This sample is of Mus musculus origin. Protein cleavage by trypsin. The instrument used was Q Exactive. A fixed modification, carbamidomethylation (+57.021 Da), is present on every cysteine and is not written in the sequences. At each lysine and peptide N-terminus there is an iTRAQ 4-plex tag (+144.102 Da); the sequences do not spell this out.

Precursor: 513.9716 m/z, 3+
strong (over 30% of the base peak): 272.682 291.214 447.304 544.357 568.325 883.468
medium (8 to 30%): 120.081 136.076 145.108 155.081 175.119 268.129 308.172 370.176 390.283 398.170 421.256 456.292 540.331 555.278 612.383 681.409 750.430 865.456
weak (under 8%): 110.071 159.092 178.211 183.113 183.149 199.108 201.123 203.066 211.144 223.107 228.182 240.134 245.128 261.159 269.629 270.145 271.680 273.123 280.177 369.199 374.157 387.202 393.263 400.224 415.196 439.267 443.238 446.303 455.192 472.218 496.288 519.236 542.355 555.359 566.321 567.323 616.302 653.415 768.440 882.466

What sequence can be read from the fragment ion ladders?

The 3+ precursor at m/z 513.9716 corresponds to a neutral mass of 1538.893 Da.

Stepping through the y ions from the C-terminus, beginning from water plus a proton (19.018):
y1 291.214: +272.196 = K(+144.10)
y2 390.283: +99.069 = V
y3 447.304: +57.021 = G
y4 544.357: +97.053 = P
From the last y ion to the whole peptide (MH+): 995.54 = residues not identified by this step

Take a proton (1.007) as the start and read the b series from the N-terminus:
b1 308.172: +307.165 = Y with the terminal +144.10
b2 421.256: +113.084 = L/I
b3 568.325: +147.069 = F
b4 681.409: +113.084 = L/I
b5 768.440: +87.031 = S
b6 883.468: +115.028 = D

From b 883.468, y 544.357 and the neutral mass: 113.08 = L/I

Sequence matched: YLFLSDLPGVK (theoretical mass 1538.895 Da). Caveat: nothing in these steps tells L from I.

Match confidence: 0.99
Fragment assignments:
120.081: imm. F
136.076: imm. Y
145.108: tag ion
155.081: int PG
183.113: int LS-18
183.149: int LP-28
201.123: int LS
203.066: int SD
211.144: int LP
261.159: int LF
272.682: y4(2+)
280.177: a1
291.214: y1
308.172: b1
390.283: y2
393.263: a2
421.256: b2
447.304: y3
540.331: a3
544.357: y4
568.325: b3
653.415: a4
681.409: b4
750.430: b5-18
768.440: b5
865.456: b6-18
883.468: b6